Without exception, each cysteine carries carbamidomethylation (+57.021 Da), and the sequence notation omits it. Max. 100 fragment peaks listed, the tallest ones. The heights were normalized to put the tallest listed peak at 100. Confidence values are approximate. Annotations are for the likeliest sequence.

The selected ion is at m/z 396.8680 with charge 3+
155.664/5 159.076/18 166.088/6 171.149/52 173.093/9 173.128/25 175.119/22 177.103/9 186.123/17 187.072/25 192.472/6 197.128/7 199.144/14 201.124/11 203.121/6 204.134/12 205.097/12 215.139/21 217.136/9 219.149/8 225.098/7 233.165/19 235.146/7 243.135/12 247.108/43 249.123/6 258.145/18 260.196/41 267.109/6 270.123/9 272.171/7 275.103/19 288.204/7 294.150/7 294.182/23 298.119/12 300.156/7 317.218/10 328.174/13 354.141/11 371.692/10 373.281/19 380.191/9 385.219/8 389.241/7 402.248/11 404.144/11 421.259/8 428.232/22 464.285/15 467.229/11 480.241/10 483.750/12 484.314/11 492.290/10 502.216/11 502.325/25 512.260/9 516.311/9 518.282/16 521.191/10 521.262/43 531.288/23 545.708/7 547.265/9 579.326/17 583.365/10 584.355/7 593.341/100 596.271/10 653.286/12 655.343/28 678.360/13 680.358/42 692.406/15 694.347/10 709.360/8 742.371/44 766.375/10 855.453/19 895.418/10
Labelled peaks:
- y3, 389.241
- y4, 518.282
- y5, 655.343
- y5++, 328.174
- y6, 742.371
- y6++, 371.692
- y7, 855.453
- y7++, 428.232
- y9++, 521.262
- b2, 205.097
- y2-H2O, 258.145
- y8-H2O++, 483.750
- y9-H2O++, 512.260
- b8-H2O, 895.418
- a2, 177.103
- internal GEL, 300.156
- internal SHE, 354.141
- internal HEI, 380.191
Rank 1: FGELSHEIEK
P(correct): 0.99
Other candidates: none in contention
Calculated monoisotopic mass: 1187.5823 Da
Mass error: -0.1 ppm
Explained intensity: 24%
Cleavages seen: 7 of 9
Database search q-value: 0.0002
Organism: Aquifex aeolicus

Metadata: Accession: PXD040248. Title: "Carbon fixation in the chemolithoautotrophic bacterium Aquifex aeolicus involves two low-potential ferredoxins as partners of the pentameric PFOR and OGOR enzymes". The biological source of the sample is Aquifex aeolicus. Protein digestion was performed with trypsin. Fragment spectra were generated by HCD and measured on Q Exactive.